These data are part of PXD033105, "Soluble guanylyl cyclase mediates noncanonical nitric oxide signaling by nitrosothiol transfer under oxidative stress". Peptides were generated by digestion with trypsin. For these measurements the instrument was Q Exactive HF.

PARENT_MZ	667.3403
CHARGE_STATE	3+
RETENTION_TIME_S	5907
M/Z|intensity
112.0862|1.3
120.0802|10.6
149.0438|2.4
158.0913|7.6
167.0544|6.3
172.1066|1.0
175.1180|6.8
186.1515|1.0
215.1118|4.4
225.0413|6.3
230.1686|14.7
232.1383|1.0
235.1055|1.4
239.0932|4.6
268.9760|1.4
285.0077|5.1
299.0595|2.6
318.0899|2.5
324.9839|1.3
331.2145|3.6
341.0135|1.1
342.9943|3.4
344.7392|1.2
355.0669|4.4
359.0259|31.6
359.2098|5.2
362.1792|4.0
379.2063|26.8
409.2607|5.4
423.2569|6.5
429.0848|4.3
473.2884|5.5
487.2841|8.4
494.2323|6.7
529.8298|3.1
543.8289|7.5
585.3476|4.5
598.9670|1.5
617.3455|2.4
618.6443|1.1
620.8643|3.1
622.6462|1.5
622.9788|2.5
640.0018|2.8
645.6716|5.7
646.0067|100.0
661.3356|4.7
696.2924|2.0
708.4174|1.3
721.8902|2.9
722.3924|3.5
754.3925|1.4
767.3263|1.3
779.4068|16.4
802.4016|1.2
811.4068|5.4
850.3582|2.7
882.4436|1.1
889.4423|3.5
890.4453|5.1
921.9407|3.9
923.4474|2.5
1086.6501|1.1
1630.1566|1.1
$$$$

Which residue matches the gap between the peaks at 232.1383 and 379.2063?
With a residue mass of 147.0684, phenylalanine (F) matches the gap of 147.0680.

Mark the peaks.
y1 175.1180
y2 232.1383
y3 379.2063
y4 494.2323
y6 696.2924
y7 767.3263
b1 359.2098
b3^2+ 423.2569
b4^2+ 487.2841
b5 1086.6501
b5^2+ 543.8289
b6^2+ 617.3455
b10^2+ 811.4068
y1-NH3 158.0913
y2-NH3 215.1118
y3-NH3 362.1792
y8-CH4SO 850.3582
b10-H2O^2+ 802.4016
a1 331.2145
p-CH4SO^3+ 646.0067
p-H2O^3+ 661.3356
internal SDD 318.0899
imm(R-NH3) 112.0862
imm(F) 120.0802
cleaved tag 230.1686

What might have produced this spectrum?
- [TMT6plex]-EK[TMT6plex]EQLM[Oxidation]ASDDFGR (near certain)